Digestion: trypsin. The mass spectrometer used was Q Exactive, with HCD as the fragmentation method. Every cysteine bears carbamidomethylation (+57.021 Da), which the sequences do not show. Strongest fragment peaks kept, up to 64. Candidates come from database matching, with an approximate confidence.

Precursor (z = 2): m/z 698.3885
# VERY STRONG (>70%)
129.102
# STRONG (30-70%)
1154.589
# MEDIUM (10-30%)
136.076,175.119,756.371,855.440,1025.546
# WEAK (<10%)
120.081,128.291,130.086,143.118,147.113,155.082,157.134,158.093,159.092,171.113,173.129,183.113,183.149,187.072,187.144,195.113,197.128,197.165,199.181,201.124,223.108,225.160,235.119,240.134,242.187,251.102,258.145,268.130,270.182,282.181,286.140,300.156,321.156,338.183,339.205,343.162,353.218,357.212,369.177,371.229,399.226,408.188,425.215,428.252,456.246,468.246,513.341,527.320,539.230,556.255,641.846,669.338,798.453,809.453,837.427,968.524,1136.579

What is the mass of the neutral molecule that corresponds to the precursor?
By the relation M = (m/z − 1.00728) × 2, M is 1394.762 Da.

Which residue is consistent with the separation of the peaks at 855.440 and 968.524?
gap=113.084; residue=leucine or isoleucine (L/I); residue mass=113.084

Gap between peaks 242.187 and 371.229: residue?
The two peaks differ by 129.042; this matches glutamate (E), residue mass 129.043.

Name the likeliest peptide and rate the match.
LKEGIVSIMSYR
Certainty: 99%

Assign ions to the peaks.
175.12 (y1); 338.18 (y2); 425.22 (y3); 556.26 (y4); 669.34 (y5); 756.37 (y6); 855.44 (y7); 968.52 (y8); 1025.55 (y9); 1154.59 (y10); 641.85 (y11 2+); 242.19 (b2); 371.23 (b3); 428.25 (b4); 158.09 (y1-NH3); 321.16 (y2-NH3); 408.19 (y3-NH3); 539.23 (y4-NH3); 837.43 (y7-H2O); 1136.58 (y10-H2O); 225.16 (b2-NH3); 353.22 (b3-H2O); 143.12 (internal GI-CO); 171.11 (internal GI); 173.13 (internal SI-CO); 183.11 (internal SI-H2O); 187.07 (internal EG); 201.12 (internal SI); 223.11 (internal SY-CO); 240.13 (internal KE-H2O); 251.10 (internal SY); 258.15 (internal KE); 270.18 (internal GIV); 300.16 (internal EGI); 357.21 (internal GIVS); 399.23 (internal EGIV); 136.08 (Imm-Y)

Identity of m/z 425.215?
The annotation at m/z 425.215 is y3, which stands for the last 3 residues (SYR), charge 1+.

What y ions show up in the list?
y1, y2, y3, y4, y5, y6, y7, y8, y9, y10 and y11.

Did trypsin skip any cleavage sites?
Total missed: 1 (after K2).